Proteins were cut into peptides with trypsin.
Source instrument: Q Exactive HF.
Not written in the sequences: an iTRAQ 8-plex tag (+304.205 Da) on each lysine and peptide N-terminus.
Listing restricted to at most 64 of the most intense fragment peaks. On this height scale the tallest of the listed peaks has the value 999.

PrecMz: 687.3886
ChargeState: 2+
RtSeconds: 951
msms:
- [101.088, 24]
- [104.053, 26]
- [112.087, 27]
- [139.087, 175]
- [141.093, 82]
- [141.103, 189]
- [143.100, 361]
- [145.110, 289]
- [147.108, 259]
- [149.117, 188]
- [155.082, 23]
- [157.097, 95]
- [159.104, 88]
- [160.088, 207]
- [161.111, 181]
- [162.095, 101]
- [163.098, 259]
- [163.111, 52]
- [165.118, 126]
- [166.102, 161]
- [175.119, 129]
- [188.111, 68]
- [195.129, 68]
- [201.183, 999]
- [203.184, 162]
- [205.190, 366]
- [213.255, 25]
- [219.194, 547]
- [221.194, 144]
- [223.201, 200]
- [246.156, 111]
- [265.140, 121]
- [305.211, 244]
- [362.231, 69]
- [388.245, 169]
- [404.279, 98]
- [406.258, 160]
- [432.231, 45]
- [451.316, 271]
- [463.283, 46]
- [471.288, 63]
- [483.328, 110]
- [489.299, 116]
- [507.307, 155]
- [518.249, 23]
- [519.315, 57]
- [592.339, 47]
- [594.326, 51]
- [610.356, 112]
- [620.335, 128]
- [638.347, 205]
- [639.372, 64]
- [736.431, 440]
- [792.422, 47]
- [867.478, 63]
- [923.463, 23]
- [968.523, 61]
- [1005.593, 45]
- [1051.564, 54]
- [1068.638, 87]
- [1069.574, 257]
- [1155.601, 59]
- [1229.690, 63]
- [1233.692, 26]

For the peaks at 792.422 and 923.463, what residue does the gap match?
Difference 131.041, in line with methionine (M) (residue mass 131.040).

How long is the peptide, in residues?
The peptide is 7 residues long.

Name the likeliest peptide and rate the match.
1) TTMPGMK [99%]

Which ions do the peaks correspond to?
immonium M 104.053, whole tag 305.211, b1+ 406.258, y1+ 451.316, b2-H2O+ 489.299, b2+ 507.307, a3+ 610.356, b3-H2O+ 620.335, b3+ 638.347, y3+ 639.372, y4+ 736.431, b5+ 792.422, y5+ 867.478, b6+ 923.463, y6+ 968.523